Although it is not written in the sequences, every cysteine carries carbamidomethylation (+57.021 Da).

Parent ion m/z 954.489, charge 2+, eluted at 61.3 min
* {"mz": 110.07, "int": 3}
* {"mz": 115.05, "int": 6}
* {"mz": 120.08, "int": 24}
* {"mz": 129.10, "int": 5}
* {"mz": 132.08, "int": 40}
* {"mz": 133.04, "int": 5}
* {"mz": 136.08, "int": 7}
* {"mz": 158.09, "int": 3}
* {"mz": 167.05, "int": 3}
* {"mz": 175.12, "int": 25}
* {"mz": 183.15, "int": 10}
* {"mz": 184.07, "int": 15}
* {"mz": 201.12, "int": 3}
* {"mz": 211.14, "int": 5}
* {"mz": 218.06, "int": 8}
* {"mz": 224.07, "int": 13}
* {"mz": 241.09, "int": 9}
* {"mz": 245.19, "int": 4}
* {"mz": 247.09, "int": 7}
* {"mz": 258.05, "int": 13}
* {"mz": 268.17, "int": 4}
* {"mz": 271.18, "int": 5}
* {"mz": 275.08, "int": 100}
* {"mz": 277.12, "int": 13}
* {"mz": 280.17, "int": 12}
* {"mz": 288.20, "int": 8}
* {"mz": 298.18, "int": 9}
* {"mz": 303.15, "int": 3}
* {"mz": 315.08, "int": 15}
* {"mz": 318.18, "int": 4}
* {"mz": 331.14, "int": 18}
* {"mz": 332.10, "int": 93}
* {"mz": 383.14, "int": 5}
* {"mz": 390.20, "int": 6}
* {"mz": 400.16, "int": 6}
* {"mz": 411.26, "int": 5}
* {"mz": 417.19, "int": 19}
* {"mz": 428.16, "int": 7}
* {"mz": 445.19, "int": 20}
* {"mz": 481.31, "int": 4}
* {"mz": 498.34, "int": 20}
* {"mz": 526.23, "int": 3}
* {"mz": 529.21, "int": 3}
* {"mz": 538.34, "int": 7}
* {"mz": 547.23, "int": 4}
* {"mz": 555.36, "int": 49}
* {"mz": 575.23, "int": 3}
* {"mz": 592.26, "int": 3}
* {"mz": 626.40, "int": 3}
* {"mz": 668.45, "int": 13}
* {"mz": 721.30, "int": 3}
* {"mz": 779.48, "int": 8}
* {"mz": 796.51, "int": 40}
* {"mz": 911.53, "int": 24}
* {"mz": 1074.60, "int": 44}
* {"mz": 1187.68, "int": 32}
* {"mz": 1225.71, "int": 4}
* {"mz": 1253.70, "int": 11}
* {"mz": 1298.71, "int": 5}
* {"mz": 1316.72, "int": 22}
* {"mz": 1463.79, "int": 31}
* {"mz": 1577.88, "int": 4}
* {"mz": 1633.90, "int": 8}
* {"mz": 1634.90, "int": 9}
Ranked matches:
  NCGLFELYDQLGPIIR [high, 99%]
Modified residues: only the fixed ones; Monoisotopic mass: 1906.9611 Da; Matched intensity: 81%; Backbone bonds with an ion: 13 of 15; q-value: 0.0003; Observed mass: 1906.963 Da; Residues the ladder does not order: N1-C2, P13-I14
Marked peaks: 120.08 (Imm-F), 133.04 (Imm-C(cam)), 136.08 (Imm-Y), 158.09 (y1-NH3), 175.12 (y1), 183.15 (internal-PI-CO), 211.14 (internal-PI), 218.06 (internal-CG), 247.09 (a2), 258.05 (b2-NH3), 268.17 (internal-LGP), 271.18 (y2-NH3), 275.08 (b2), 277.12 (internal-FE), 288.20 (y2), 315.08 (b3-NH3), 318.18 (internal-GLF), 331.14 (internal-CGL), 332.10 (b3), 390.20 (internal-LFE), 417.19 (a4), 428.16 (b4-NH3), 445.19 (b4), 481.31 (y4-NH3), 498.34 (y4), 538.34 (y5-NH3), 555.36 (y5), 575.23 (b5-NH3), 592.26 (b5), 668.45 (y6), 721.30 (b6), 779.48 (y7-NH3), 796.51 (y7), 911.53 (y8), 1074.60 (y9), 1187.68 (y10), 1298.71 (y11-H2O), 1316.72 (y11), 1463.79 (y12), 1633.90 (y14), 1634.90 (y14 13C)

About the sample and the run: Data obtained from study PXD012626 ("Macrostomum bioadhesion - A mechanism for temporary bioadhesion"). Taxon: Macrostomum lignano. Recorded for this sample: strain: DV1. Digestion enzyme: trypsin. Instrument: Q Exactive (fragmentation by HCD).